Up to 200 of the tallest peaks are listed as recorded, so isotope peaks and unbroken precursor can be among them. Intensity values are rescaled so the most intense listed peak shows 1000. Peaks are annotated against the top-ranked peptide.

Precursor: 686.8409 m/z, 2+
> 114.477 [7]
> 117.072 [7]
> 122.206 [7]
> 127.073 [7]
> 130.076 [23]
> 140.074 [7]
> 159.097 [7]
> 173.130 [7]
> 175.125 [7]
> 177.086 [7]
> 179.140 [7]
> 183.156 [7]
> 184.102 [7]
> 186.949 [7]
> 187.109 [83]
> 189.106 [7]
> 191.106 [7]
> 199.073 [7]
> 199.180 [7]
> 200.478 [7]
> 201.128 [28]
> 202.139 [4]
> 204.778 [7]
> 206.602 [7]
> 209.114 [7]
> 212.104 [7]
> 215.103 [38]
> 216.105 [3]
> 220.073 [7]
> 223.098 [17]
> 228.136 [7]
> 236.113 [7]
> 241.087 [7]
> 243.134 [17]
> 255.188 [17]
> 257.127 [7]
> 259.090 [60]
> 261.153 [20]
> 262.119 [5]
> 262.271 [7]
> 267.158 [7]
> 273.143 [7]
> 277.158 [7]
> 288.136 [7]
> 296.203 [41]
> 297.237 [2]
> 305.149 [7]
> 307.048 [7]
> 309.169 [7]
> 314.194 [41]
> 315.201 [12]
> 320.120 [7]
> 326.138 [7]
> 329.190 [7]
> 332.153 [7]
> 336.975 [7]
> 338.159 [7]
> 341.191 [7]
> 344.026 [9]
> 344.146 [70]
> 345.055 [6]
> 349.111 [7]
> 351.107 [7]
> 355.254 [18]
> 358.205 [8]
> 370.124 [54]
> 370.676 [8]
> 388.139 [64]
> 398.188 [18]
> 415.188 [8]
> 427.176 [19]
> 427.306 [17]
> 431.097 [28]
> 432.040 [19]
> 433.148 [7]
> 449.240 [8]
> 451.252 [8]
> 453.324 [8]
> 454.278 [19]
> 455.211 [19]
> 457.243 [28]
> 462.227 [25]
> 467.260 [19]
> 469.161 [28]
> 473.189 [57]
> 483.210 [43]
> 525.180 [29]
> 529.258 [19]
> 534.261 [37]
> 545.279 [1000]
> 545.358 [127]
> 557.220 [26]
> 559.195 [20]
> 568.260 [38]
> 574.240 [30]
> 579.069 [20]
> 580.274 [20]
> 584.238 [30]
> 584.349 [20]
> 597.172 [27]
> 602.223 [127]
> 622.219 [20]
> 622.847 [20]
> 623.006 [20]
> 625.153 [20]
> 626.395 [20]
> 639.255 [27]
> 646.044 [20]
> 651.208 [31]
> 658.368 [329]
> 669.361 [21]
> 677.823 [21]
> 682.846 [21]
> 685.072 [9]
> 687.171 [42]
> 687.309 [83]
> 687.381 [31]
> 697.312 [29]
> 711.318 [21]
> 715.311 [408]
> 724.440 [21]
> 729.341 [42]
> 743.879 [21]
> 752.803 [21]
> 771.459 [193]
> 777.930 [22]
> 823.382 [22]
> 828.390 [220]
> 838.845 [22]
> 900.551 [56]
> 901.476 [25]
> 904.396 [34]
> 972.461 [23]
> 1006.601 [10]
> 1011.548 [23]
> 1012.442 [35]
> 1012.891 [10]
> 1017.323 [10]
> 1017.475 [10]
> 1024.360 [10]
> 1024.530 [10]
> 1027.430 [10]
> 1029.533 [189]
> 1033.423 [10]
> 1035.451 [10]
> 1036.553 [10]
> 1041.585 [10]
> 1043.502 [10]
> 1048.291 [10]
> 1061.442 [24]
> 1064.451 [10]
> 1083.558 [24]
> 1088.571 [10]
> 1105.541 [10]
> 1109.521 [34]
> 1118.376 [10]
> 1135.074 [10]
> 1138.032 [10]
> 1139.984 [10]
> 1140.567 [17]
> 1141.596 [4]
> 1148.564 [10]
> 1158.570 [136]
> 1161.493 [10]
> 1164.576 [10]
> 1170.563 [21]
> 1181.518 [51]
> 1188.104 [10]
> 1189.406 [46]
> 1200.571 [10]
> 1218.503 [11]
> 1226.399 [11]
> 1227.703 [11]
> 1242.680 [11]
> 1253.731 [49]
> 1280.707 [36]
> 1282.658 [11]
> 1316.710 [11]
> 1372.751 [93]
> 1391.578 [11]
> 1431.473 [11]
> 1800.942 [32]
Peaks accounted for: 545.279 -> y4, 715.311 -> b6, 658.368 -> y5, 828.390 -> b7, 771.459 -> y6, 1029.533 -> y8, 1158.570 -> y9, 602.223 -> b5, 187.109 -> a2, 344.146 -> b3, 259.090 -> EE internal, 473.189 -> b4, 215.103 -> b2, 697.312 -> b6-H2O, 1011.548 -> y8-H2O, 677.823 -> prec-H2O^2, 243.134 -> EL internal, 1140.567 -> y9-H2O, 326.138 -> b3-H2O, 216.105 -> b2 iso1
Candidates:
- DVEEELIPLC(cam)R, 0.75
- DVEEEIIPLC(cam)R, 0.25

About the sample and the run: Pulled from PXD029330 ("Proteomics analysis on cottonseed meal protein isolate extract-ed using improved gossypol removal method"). The sample derives from Gossypium hirsutum. The study developed an alkaline extraction with an acidified ethanol gossypol-removal step to make a cottonseed meal protein isolate fit for human food. Label-free shotgun proteomics compared the isolate before and after gossypol removal, with three biological replicates each. Digestibility fractions from an in vitro pepsin and trypsin/chymotrypsin assay were also profiled. Enzyme: trypsin. The instrument used was TripleTOF 6600.